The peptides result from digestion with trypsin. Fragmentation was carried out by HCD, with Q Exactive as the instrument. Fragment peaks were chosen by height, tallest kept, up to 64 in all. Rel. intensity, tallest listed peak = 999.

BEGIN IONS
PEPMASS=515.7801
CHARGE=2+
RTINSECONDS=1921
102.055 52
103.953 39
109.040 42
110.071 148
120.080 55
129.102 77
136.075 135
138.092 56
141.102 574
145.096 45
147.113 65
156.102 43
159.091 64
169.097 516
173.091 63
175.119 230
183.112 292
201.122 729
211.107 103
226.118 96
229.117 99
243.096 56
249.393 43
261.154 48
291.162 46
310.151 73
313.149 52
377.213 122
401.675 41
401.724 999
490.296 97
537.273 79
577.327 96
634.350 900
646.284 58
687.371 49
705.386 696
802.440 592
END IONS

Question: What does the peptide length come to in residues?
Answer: 10 residues in total.

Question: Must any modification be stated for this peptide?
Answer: No modification to report.

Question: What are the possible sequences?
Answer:
1. EVPAGSLTTR (0.99)

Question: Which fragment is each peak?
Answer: 175.119 y(1), 377.213 y(3), 490.296 y(4), 577.327 y(5), 634.350 y(6), 705.386 y(7), 802.440 y(8), 401.724 y(8)^2, 229.117 b(2), 687.371 y(7)-H2O, 211.107 b(2)-H2O, 102.055 a(1), 201.122 a(2), 141.102 PA-CO internal, 169.097 PA internal, 226.118 PAG internal, 313.149 PAGS internal

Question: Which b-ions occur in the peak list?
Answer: b2.

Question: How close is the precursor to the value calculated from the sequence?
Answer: Calc. m/z 515.7800, error +0.2 ppm.